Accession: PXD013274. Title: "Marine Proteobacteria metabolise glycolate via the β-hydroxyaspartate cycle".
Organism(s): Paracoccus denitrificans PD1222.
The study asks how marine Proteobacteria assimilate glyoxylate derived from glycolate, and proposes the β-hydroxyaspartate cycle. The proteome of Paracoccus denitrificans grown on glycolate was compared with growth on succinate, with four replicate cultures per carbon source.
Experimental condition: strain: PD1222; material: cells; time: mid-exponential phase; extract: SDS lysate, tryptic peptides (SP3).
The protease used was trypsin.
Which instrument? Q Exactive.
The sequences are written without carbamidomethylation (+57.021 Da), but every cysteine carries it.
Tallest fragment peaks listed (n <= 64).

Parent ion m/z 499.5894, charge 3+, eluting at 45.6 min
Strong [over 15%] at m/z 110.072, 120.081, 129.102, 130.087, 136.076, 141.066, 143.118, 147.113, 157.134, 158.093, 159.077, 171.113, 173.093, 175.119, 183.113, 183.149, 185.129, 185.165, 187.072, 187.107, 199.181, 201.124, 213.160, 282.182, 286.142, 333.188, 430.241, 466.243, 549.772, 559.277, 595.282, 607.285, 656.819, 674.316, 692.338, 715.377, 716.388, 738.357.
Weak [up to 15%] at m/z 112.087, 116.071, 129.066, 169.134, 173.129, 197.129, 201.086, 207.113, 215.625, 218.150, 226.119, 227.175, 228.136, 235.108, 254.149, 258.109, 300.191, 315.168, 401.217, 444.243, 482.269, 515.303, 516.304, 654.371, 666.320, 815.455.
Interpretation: LAVDREFAEGAYR
Confidence in the match: near certain
Modified residues: none
Molecular formula: C66H101N19O21
Cleavages seen: 8 of 12
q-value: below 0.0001
Order taken from the database: R5-F7, G10-Y12
Labelled peaks: imm. R-17 = 112.087; imm. F = 120.081; imm. Y = 136.076; a2 = 157.134; y1-17 = 158.093; y1 = 175.119; b2 = 185.129; internal AEG = 258.109; internal AVD = 286.142; y4 = 466.243; y9^2 = 549.772; y5 = 595.282; y10^2 = 607.285; y11^2 = 656.819; y6 = 666.320; y12^2 = 692.338